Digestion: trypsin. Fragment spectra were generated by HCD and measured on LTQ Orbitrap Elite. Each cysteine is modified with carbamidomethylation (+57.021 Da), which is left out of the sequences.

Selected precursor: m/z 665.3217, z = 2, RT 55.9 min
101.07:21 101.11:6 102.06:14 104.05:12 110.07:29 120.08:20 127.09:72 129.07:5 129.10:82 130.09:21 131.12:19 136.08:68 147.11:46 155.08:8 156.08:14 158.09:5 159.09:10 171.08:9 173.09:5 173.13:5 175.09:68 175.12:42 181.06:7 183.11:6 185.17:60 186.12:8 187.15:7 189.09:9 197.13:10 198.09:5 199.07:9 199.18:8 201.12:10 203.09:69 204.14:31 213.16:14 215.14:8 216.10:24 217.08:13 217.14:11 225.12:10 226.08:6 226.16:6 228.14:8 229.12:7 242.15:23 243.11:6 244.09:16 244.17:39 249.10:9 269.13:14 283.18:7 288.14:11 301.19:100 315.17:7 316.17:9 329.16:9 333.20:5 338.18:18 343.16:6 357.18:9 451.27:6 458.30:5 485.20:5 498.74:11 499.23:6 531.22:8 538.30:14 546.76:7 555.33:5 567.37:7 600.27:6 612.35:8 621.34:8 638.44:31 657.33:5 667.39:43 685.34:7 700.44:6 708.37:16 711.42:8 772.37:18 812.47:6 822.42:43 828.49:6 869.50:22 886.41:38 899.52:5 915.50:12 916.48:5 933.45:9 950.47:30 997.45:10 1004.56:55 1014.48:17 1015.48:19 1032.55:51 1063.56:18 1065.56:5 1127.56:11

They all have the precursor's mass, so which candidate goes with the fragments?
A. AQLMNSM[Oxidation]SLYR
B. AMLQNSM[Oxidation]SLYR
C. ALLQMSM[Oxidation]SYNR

Answer: B

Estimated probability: 99%
What each peak is: 101.07 -> Q immonium | 104.05 -> M immonium | 136.08 -> Y immonium | 158.09 -> y1-NH3+ | 175.09 -> a2+ | 175.12 -> y1+ | 203.09 -> b2+ | 316.17 -> b3+ | 338.18 -> y2+ | 451.27 -> y3+ | 498.74 -> y8-H2O++ | 499.23 -> y8-NH3++ | 538.30 -> y4+ | 621.34 -> y5-CH4SO+ | 685.34 -> y5+ | 708.37 -> y6-CH4SO+ | 772.37 -> y6+ | 822.42 -> y7-CH4SO+ | 886.41 -> y7+ | 950.47 -> y8-CH4SO+ | 997.45 -> y8-NH3+ | 1014.48 -> y8+ | 1015.48 -> y8+ iso1 | 1063.56 -> y9-CH4SO+ | 1127.56 -> y9+